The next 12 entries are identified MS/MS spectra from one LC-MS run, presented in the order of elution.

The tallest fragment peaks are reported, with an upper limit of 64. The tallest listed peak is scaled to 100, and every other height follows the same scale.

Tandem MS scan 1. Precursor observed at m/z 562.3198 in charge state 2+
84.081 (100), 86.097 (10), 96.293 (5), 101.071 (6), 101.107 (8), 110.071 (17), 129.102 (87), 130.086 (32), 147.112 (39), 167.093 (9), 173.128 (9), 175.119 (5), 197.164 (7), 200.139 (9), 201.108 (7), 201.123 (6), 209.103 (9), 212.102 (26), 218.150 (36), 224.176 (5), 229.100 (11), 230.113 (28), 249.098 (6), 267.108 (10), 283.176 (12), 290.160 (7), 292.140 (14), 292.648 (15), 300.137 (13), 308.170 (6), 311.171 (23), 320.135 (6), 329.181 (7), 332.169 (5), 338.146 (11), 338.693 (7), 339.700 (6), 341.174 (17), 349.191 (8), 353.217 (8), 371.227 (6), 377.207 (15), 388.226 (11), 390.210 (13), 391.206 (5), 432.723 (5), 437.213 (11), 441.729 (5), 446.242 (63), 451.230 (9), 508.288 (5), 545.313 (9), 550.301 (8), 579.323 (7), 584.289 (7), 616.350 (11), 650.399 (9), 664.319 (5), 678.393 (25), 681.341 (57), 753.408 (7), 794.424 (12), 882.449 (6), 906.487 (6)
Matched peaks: y1 147.112, y2 218.150, y3 349.191, y4 446.242, y5 545.313, y6 616.350, y7 753.408, y7++ 377.207, y8 882.449, y8++ 441.729, b3 371.227, b4 508.288, b5 579.323, b6 678.393, b6++ 339.700, b7++ 388.226, b8 906.487, y1-H2O 129.102, y1-NH3 130.086, y2-H2O 200.139, y2-NH3 201.123, y8-H2O++ 432.723, b2-H2O 224.176, b3-H2O 353.217, a1 101.107, a6 650.399, int(PMA) 300.137, int(HAV) 308.170, int(EHA-H2O) 320.135, int(EHA) 338.146, int(EHAV) 437.213, int(LEHA) 451.230, Imm-K-NH3 84.081, Imm-L/I 86.097, Imm-H 110.071
What it could be:
1. KLEHAVPMAK | 0.99
PTMs: none
Monoisotopic mass: 1122.6219 Da
Explained intensity: 64%
Backbone bonds with an ion: 8 of 9
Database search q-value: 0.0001
From protein: KHG/KDPG aldolase (eda, P0A957)
Taxon: Escherichia coli
Precursor neutral mass: 1122.625 Da
Order taken from the database: K1-L2

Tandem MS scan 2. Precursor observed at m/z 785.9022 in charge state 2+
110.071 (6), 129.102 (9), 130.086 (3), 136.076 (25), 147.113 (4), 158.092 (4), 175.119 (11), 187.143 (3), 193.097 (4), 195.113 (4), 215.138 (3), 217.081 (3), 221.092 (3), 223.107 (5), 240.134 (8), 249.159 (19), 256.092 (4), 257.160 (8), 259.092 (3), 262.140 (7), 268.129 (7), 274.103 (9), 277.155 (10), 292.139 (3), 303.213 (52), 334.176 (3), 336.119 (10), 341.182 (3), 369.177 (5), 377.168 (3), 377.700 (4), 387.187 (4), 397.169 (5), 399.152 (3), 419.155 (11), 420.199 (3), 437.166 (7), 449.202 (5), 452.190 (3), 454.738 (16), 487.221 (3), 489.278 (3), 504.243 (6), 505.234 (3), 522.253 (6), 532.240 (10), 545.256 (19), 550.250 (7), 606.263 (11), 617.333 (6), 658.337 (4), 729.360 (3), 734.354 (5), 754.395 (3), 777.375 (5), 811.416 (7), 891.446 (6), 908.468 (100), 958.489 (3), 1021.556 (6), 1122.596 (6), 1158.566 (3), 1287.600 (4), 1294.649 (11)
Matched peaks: y1 175.119, y2 303.213, y4 489.278, y5 617.333, y6 754.395, y7 811.416, y8 908.468, y8++ 454.738, y9 1021.556, y10 1122.596, y12 1294.649, y13++ 729.360, b2 277.155, b3 334.176, b4 449.202, b5 550.250, y1-NH3 158.092, y8-NH3 891.446, b5-H2O 532.240, a2 249.159, a5 522.253, int(TI-CO) 187.143, int(YG-CO) 193.097, int(TI) 215.138, int(DT) 217.081, int(YG) 221.092, int(GDT-H2O) 256.092, int(GDT) 274.103, int(PGH) 292.139, int(YGD) 336.119, int(GDTI) 387.187, int(PGHQ) 420.199, int(YGDT) 437.166, int(HQAD) 452.190, int(PGHQAD) 606.263, Imm-H 110.071, Imm-Y 136.076
What it could be:
1. IYGDTIPGHQADKR | 0.99
PTMs: none
Monoisotopic mass: 1569.7900 Da
Explained intensity: 73%
Backbone bonds with an ion: 12 of 13
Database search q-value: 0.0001
From protein: Succinate-semialdehyde dehydrogenase [NADP(+)] GabD (gabD, P25526)
Taxon: Escherichia coli
Precursor neutral mass: 1569.790 Da
Order taken from the database: A11-D12

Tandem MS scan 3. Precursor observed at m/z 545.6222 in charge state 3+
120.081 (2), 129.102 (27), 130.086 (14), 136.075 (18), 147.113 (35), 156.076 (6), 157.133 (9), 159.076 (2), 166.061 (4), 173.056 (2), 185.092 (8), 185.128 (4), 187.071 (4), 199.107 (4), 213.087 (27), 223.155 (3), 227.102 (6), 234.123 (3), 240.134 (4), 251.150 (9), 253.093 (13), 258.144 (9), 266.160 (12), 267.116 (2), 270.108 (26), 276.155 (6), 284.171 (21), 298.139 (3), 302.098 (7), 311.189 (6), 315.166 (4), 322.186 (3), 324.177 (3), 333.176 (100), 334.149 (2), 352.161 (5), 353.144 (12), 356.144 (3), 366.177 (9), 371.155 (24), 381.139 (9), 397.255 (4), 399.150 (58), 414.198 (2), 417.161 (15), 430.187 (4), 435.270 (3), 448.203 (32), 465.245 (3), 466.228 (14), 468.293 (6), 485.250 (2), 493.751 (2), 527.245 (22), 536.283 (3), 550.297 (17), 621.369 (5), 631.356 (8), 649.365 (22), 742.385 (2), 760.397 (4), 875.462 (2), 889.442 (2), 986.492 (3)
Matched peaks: y1 147.113, y2 284.171, y3 397.255, y4 468.293, y5 631.356, y6 760.397, y7 889.442, y8 986.492, y8++ 493.751, b2 185.128, b4 435.270, b5 550.297, b6 649.365, b8 875.462, y1-H2O 129.102, y1-NH3 130.086, y2-H2O 266.160, y6-H2O 742.385, a2 157.133, a6 621.369, int(AIH) 322.186, int(HDV) 352.161, int(PEE) 356.144, int(IHD) 366.177, int(IHDV) 465.245, int(YAIH) 485.250, Imm-Y 136.075
What it could be:
1. ALIHDVPEEYAIHK | 0.99
PTMs: none
Monoisotopic mass: 1633.8464 Da
Explained intensity: 35%
Backbone bonds with an ion: 11 of 13
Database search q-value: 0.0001
From protein: D-alanyl-D-alanine carboxypeptidase DacC (dacC, P08506)
Taxon: Escherichia coli
Precursor neutral mass: 1633.845 Da
Order taken from the database: A1-L2, I3-H4

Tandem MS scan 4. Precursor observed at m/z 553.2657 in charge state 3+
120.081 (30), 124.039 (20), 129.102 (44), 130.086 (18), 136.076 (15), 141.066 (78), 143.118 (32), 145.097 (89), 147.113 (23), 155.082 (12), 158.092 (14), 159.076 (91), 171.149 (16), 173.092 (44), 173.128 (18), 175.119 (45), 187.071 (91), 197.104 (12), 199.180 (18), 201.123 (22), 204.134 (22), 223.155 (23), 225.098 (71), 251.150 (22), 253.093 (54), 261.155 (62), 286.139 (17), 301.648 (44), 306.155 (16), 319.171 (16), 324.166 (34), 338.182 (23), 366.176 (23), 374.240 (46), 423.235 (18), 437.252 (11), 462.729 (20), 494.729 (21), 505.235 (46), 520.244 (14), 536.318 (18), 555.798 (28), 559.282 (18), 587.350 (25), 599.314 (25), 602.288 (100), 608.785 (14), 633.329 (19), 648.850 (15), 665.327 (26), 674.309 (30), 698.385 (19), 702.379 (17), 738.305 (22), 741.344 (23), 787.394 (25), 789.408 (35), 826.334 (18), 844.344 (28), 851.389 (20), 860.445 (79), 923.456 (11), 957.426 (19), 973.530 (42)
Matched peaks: y1 175.119, y3 319.171, y5 505.235, y6 602.288, y6++ 301.648, b7 844.344, b8 957.426, y1-NH3 158.092, b7-H2O 826.334, a2 173.092, Imm-F 120.081
What it could be:
1. EAFHETELVPGEGSR | 0.90
PTMs: none
Monoisotopic mass: 1656.7744 Da
Explained intensity: 20%
Backbone bonds with an ion: 6 of 14
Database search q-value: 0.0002
From protein: Uncharacterized protein YodC (yodC, P64518)
Taxon: Escherichia coli
Precursor neutral mass: 1656.775 Da
Order taken from the database: E1-E7, G11-E12, G13-S14

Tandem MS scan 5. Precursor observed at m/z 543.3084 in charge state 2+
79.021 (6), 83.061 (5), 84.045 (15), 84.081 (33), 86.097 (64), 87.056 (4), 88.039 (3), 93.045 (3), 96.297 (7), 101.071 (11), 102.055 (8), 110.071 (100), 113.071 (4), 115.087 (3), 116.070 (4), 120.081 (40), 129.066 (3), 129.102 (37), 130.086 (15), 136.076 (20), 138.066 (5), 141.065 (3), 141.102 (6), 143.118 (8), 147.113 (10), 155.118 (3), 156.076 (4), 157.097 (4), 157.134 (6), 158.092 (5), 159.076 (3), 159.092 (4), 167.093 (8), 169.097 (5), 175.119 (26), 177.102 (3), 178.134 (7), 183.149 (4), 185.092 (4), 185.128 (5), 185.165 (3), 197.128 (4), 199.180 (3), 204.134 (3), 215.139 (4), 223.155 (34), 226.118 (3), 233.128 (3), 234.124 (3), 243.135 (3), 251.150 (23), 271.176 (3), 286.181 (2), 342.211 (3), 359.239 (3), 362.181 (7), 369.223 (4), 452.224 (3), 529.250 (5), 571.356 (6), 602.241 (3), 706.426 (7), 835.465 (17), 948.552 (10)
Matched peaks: y1 175.119, y3 359.239, y6 706.426, y7 835.465, y8 948.552, b2 251.150, y1-NH3 158.092, y2-NH3 271.176, y3-NH3 342.211, b3-H2O 362.181, a2 223.155, int(AI-CO) 157.134, int(AI) 185.128, int(LE-CO) 215.139, int(LE) 243.135, Imm-E-H2O 84.045, Imm-L/I 86.097, Imm-E 102.055, Imm-H 110.071, Imm-F 120.081
What it could be:
1. HLETFVAIR | 0.99
PTMs: none
Monoisotopic mass: 1084.6029 Da
Explained intensity: 58%
Backbone bonds with an ion: 5 of 8
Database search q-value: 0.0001
From protein: MotA/TolQ/ExbB proton channel domain-containing protein (Z5896, A0A9Q6ZLW6)
Taxon: Escherichia coli
Precursor neutral mass: 1084.602 Da
Order taken from the database: T4-V6, A7-I8

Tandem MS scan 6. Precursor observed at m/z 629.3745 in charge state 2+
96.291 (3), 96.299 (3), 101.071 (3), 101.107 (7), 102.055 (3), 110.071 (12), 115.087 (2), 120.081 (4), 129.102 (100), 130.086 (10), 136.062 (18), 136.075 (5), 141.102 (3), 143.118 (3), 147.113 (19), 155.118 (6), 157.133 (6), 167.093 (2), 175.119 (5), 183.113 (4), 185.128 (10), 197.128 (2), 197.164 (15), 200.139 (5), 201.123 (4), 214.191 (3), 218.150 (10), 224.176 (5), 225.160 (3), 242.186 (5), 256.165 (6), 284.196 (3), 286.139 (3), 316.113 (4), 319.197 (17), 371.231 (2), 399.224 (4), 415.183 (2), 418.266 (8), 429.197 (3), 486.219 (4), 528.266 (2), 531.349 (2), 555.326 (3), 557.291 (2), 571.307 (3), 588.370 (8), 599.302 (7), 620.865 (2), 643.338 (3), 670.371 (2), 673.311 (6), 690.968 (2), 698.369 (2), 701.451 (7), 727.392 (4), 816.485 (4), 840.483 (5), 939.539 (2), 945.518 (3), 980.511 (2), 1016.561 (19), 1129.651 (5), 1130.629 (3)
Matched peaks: y1 147.113, y2 218.150, y3 319.197, y4 418.266, y5 531.349, y6 588.370, y7 701.451, y8 816.485, y9 945.518, y10 1016.561, y11 1129.651, b2 242.186, b5 557.291, b6 670.371, b7 727.392, b8 840.483, b9 939.539, y1-H2O 129.102, y1-NH3 130.086, y2-H2O 200.139, y2-NH3 201.123, b2-H2O 224.176, b2-NH3 225.160, a1 101.107, a2 214.191, p-NH3++ 620.865, int(LGL) 284.196, int(DLG) 286.139, int(AED) 316.113, int(GLVT) 371.231, int(DLGL) 399.224, int(EDLG) 415.183, int(IAED) 429.197, Imm-E 102.055
What it could be:
1. KIAEDLGLVTAK | 0.99
PTMs: none
Monoisotopic mass: 1256.7340 Da
Explained intensity: 65%
Backbone bonds with an ion: 11 of 11
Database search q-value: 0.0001
From protein: tRNA-specific 2-thiouridylase MnmA (mnmA, Q8X735)
Taxon: Escherichia coli
Precursor neutral mass: 1256.734 Da
Order taken from the database: none

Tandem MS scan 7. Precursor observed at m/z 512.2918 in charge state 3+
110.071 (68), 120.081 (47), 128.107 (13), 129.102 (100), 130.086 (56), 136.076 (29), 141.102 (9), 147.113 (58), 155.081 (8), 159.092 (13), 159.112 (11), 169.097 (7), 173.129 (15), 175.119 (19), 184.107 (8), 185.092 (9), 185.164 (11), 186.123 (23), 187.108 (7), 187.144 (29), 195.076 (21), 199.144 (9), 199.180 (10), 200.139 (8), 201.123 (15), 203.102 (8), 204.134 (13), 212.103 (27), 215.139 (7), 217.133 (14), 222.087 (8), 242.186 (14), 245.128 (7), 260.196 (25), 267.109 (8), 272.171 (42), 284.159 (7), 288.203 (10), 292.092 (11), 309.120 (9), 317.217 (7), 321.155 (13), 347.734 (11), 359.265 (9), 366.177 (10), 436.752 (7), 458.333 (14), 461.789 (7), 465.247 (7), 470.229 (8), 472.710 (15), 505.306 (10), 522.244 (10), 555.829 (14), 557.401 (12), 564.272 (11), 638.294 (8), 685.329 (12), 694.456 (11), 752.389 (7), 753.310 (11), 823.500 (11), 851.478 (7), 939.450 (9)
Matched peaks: y1 147.113, y2 260.196, y3 359.265, y4 458.333, y5 557.401, y6 694.456, y6++ 347.734, y7 823.500, y8++ 461.789, y9++ 505.306, y10++ 555.829, b2 212.103, y1-H2O 129.102, y1-NH3 130.086, y2-H2O 242.186, b2-NH3 195.076, b3-NH3 309.120, a2 184.107, int(VEH) 366.177, int(VEHV) 465.247, Imm-H 110.071
What it could be:
1. NPNVTSVEHVVVLK | 0.99
PTMs: none
Monoisotopic mass: 1533.8515 Da
Explained intensity: 48%
Backbone bonds with an ion: 11 of 13
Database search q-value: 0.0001
From protein: Acetyl-coenzyme A synthetase (acs, Q8X5T5)
Taxon: Escherichia coli
Precursor neutral mass: 1533.854 Da
Order taken from the database: N1-P2, N3-V4

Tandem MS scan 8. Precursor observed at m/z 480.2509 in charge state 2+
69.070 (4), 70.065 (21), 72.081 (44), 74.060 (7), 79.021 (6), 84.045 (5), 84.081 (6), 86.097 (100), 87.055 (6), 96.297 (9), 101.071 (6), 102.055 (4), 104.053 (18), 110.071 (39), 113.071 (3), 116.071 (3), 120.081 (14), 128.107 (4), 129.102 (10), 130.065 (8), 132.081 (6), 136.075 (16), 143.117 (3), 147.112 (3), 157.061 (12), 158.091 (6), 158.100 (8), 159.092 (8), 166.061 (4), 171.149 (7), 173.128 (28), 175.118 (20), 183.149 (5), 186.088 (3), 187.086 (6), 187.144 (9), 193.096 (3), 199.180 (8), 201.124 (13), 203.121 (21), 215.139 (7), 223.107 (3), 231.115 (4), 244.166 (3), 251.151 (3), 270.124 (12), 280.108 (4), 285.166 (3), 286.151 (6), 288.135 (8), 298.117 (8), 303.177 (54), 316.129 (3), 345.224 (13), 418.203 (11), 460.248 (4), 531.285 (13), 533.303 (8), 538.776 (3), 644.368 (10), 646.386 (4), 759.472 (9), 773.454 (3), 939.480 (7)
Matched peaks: y1 175.118, y2 303.177, y3 418.203, y4 531.285, y5 644.368, b2 316.129, y1-NH3 158.091, y2-H2O 285.166, y2-NH3 286.151, b2-H2O 298.117, a1 102.055, a2 288.135, Imm-E-H2O 84.045, Imm-L/I 86.097, Imm-Q 101.071, Imm-W 159.092
What it could be:
1. EWILDQR | 0.99
PTMs: none
Monoisotopic mass: 958.4872 Da
Explained intensity: 37%
Backbone bonds with an ion: 5 of 6
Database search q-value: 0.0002
From protein: Ribosomal large subunit pseudouridine synthase D (rluD, Q8X9F0)
Taxon: Escherichia coli
Precursor neutral mass: 958.487 Da
Order taken from the database: E1-W2

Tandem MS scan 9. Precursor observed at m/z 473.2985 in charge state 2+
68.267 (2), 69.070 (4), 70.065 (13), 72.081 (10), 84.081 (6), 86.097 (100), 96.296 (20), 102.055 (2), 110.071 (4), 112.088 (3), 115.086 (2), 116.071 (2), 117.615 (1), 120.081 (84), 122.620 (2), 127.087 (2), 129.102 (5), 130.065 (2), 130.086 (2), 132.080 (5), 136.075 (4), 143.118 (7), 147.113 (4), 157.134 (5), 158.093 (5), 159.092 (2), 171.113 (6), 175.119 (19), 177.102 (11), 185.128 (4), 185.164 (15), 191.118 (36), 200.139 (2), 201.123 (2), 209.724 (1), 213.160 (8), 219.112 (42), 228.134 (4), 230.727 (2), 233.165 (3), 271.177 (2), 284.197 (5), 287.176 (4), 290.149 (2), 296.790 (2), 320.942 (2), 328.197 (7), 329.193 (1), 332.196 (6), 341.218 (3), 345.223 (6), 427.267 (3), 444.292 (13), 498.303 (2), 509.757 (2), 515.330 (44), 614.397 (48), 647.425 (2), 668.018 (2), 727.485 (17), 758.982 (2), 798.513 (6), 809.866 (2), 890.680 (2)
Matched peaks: y1 175.119, y3 345.223, y4 444.292, y5 515.330, y6 614.397, y7 727.485, y8 798.513, b2 219.112, b3 332.196, y1-NH3 158.093, y2-NH3 271.177, y3-NH3 328.197, y4-NH3 427.267, y5-NH3 498.303, a2 191.118, int(VA-CO) 143.118, int(AI-CO) 157.134, int(VA) 171.113, int(AI) 185.128, int(IV-CO) 185.164, int(IV) 213.160, int(AVG) 228.134, int(AIV) 284.197, int(AVGL) 341.218, Imm-V 72.081, Imm-L/I 86.097, Imm-R-NH3 112.088, Imm-F 120.081
What it could be:
1. FAIVAVGLR | 0.99
PTMs: none
Monoisotopic mass: 944.5807 Da
Explained intensity: 80%
Backbone bonds with an ion: 7 of 8
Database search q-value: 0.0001
From protein: UDP-N-acetylenolpyruvoylglucosamine reductase (murB, Q8X711)
Taxon: Escherichia coli
Precursor neutral mass: 944.582 Da
Order taken from the database: G7-L8

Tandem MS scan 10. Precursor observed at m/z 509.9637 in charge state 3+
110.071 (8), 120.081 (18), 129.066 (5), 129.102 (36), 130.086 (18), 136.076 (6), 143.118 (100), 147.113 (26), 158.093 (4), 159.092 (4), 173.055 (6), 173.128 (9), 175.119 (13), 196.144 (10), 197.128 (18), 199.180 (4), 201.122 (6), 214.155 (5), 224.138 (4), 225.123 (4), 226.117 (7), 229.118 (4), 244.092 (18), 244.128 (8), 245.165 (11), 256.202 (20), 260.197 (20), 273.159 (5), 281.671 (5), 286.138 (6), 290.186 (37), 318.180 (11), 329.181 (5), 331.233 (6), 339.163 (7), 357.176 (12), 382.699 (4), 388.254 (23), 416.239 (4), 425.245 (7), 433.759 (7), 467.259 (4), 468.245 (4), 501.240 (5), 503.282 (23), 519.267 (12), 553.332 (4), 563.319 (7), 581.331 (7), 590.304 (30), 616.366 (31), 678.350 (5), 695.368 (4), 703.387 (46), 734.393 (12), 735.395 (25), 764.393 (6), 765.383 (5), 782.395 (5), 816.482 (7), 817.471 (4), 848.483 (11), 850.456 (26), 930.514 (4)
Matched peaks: y1 147.113, y2 260.197, y3 331.233, y4 388.254, y5 503.282, y6 616.366, y8 816.482, b3 357.176, y1-H2O 129.102, y1-NH3 130.086, b2-H2O 224.138, b2-NH3 225.123, b3-H2O 339.163, b4-H2O 467.259, b4-NH3 468.245, b5-NH3 581.331, b6-NH3 695.368, a2 214.155, a3 329.181, int(DGA) 244.092, int(LDG) 286.138
What it could be:
1. QLDKLNSLLDGALK | 0.99
PTMs: none
Monoisotopic mass: 1526.8668 Da
Explained intensity: 33%
Backbone bonds with an ion: 8 of 13
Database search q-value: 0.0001
From protein: Uncharacterized protein YggE (yggE, P0ADS7)
Taxon: Escherichia coli
Precursor neutral mass: 1526.869 Da
Order taken from the database: Q1-D3, K4-N6, S7-L8

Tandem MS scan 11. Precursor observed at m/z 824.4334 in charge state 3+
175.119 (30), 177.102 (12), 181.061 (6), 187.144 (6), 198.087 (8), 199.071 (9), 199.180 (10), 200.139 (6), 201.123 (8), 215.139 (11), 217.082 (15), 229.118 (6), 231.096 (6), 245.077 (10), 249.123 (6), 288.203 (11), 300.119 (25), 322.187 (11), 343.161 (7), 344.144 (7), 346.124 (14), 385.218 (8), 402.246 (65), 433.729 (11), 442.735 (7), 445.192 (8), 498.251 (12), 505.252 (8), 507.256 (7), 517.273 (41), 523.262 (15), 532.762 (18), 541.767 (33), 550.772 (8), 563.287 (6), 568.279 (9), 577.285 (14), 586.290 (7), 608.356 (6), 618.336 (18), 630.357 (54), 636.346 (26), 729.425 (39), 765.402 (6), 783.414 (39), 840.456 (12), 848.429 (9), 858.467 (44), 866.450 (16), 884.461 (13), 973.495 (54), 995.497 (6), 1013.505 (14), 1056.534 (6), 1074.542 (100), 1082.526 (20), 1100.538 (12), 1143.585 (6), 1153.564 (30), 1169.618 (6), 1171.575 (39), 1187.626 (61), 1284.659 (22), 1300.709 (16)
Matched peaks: y1 175.119, y2 288.203, y3 402.246, y4 517.273, y5 630.357, y6 729.425, y7 858.467, y8 973.495, y9 1074.542, y10 1187.626, y11 1300.709, b3 322.187, b6 523.262, b7 636.346, b8 783.414, b9 884.461, b9++ 442.735, b10 1013.505, b10++ 507.256, b11 1100.538, b11++ 550.772, b12 1171.575, b12++ 586.290, b13 1284.659, y3-NH3 385.218, y7-H2O 840.456, y9-H2O 1056.534, y10-H2O 1169.618, b6-H2O 505.252, b7-H2O 618.336, b8-H2O 765.402, b9-H2O 866.450, b9-H2O++ 433.729, b10-H2O 995.497, b10-H2O++ 498.251, b11-H2O 1082.526, b11-H2O++ 541.767, b12-H2O 1153.564, b12-H2O++ 577.285, a12 1143.585, int(IT-CO) 187.144, int(ES-H2O) 199.071, int(SI) 201.123, int(IT) 215.139, int(ES) 217.082, int(EV) 229.118, int(TE) 231.096, int(DE) 245.077, int(FT) 249.123, int(IDN) 343.161, int(DEV) 344.144, int(TDE) 346.124, int(TDEV) 445.192
What it could be:
1. IAHGGSIFTESAIITDEVIDNIR | 0.99
PTMs: none
Monoisotopic mass: 2470.2704 Da
Explained intensity: 90%
Backbone bonds with an ion: 18 of 22
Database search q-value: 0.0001
From protein: Propionate kinase (tdcD, Q8XAF1)
Taxon: Escherichia coli
Precursor neutral mass: 2470.278 Da
Order taken from the database: I1-H3, G4-S6

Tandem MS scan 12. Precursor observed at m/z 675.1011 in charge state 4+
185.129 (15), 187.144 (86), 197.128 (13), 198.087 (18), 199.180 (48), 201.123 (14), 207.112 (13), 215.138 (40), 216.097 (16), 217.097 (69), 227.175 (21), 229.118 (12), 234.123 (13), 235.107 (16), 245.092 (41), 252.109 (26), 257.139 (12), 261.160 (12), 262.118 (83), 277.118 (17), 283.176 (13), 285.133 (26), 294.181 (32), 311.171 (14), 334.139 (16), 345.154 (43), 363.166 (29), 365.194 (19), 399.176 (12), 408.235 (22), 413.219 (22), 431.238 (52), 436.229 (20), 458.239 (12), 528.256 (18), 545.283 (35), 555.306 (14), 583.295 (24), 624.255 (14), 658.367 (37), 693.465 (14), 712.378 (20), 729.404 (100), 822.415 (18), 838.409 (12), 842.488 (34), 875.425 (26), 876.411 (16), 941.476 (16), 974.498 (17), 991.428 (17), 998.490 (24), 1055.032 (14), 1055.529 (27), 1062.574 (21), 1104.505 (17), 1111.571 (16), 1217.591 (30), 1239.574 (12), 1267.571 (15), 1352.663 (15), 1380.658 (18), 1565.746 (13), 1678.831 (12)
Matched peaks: y2 294.181, y3 431.238, y4 545.283, y5 658.367, y6 729.404, y7 842.488, y9 1062.574, y16++ 998.490, y17++ 1055.032, y18++ 1111.571, b2 262.118, b3 363.166, y4-NH3 528.256, y6-NH3 712.378, b2-NH3 245.092, b3-H2O 345.154, b4-H2O 458.239, b14-NH3++ 838.409, a2 234.123, int(IA) 185.129, int(TI-CO) 187.144, int(TI-H2O) 197.128, int(NT-H2O) 198.087, int(IL-CO) 199.180, int(ID-CO) 201.123, int(TI) 215.138, int(NT) 216.097, int(IL) 227.175, int(ID) 229.118, int(NH) 252.109, int(HF-CO) 257.139, int(HF) 285.133, int(LNH) 365.194, int(NHF) 399.176, int(ALNH) 436.229, y17++ iso1 1055.529
What it could be:
1. FNTILIDFDRDVWGYIALNHFK | 0.99
PTMs: none
Monoisotopic mass: 2696.3751 Da
Explained intensity: 67%
Backbone bonds with an ion: 12 of 21
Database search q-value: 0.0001
From protein: Adenylosuccinate lyase (purB, P0AB89)
Taxon: Escherichia coli
Precursor neutral mass: 2696.375 Da
Order taken from the database: F1-N2, D7-W13, G14-Y15, F21-K22

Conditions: The sample was prepared from Escherichia coli. Proteins were cut into peptides with trypsin. How were the spectra acquired? On Q Exactive, using HCD.